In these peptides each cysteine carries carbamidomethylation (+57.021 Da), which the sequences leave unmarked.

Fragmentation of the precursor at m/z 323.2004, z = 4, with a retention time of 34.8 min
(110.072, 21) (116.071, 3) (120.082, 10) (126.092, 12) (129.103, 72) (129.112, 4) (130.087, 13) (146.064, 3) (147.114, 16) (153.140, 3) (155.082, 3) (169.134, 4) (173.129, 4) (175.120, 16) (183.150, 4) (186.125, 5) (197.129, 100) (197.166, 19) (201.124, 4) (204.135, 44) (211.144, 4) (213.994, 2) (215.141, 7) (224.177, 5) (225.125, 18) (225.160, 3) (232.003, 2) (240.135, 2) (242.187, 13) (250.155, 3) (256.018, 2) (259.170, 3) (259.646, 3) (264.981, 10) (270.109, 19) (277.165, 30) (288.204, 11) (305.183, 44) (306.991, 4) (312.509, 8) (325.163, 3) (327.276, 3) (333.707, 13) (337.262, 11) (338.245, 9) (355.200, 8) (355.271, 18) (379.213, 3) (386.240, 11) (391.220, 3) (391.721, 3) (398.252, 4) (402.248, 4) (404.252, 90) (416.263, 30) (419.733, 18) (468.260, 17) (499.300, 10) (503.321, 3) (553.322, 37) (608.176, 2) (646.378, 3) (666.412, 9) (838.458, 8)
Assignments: 553.32: y4 | 416.26: y3 | 277.17: y4++ | 110.07: immonium H | 270.11: internal-PGD | 355.27: b3 | 419.73: y7++ | 468.26: y8++ | 175.12: y1 | 242.19: b2 | 333.71: y5++ | 337.26: b3-H2O | 288.20: y2 | 666.41: y5 | 338.25: b3-NH3 | 838.46: y7 | 312.51: y8+++ | 224.18: b2-H2O | 169.13: b3-H2O++ | 398.25: y3-H2O | 225.16: b2-NH3 | 327.28: a3 | 391.22: y6++ | 379.21: internal-IHQ
Best hit: KLLPGDIHQIR
Conf.: 0.99
Formula: C58H100N18O15 | Theoretical neutral mass: 1288.7616 Da | Error: +8.5 ppm | Protein match: Dedicator of cytokinesis protein 1 (DOCK1, Q14185) | Residues the ladder does not order: K1-L2

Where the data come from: The specimen is from Homo sapiens. Peptides were fragmented with HCD.